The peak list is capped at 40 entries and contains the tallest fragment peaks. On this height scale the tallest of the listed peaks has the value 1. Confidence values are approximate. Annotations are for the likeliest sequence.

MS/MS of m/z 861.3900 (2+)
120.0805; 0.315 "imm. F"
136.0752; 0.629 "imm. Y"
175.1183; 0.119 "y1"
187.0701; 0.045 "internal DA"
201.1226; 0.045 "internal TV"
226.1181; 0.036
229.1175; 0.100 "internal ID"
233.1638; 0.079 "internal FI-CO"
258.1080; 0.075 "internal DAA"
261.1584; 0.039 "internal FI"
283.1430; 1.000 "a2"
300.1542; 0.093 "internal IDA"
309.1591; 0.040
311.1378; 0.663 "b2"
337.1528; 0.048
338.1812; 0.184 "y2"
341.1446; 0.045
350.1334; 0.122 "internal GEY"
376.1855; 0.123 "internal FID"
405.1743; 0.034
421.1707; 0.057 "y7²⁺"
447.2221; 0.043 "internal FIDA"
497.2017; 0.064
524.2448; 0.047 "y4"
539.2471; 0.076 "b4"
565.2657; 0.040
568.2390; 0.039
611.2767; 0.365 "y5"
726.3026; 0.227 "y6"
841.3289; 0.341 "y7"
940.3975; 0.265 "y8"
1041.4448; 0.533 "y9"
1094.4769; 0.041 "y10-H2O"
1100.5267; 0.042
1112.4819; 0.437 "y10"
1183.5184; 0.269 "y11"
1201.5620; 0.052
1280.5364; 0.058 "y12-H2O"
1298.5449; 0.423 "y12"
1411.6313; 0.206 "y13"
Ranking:
- YFIDAATVDDSGEYR (high, 99%)
Molecular formula: C76H108N18O28
Calculated monoisotopic mass: 1720.7580 Da
Cleavages seen: 12 of 14

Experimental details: This one is from Homo sapiens. Conditions of this sample: material: urine; clinical group: healthy; extract: protein fraction (ultrafiltration retentate, digested); fraction: fraction 3-5; method: LC-MS/MS, Q Exactive. Peptide fragmentation: HCD.